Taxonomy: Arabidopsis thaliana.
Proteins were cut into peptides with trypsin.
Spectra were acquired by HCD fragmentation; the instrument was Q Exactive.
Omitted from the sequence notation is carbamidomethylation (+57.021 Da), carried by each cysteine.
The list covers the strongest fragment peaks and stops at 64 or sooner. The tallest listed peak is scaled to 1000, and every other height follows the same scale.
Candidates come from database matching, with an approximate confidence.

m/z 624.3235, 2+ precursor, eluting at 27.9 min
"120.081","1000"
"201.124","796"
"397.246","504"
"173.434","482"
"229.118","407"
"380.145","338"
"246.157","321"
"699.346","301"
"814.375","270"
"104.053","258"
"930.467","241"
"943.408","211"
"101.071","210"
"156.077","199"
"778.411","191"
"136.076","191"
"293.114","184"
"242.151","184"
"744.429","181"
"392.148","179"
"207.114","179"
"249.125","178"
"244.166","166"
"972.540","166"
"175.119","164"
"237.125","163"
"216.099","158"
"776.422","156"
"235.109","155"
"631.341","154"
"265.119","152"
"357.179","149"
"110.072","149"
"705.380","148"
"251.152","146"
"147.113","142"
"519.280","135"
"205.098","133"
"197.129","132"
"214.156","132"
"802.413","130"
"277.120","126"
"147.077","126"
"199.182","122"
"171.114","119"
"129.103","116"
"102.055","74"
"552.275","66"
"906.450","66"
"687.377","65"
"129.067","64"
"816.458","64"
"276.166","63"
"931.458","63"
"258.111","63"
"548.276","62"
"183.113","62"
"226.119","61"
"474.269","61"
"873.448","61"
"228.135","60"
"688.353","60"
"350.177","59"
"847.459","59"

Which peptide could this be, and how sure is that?
FGLGADNVLDAR 0.99

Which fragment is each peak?
175.12 (y1) | 246.16 (y2) | 474.27 (y4) | 687.38 (y6) | 802.41 (y7) | 873.45 (y8) | 930.47 (y9) | 205.10 (b2) | 120.08 (imm. F)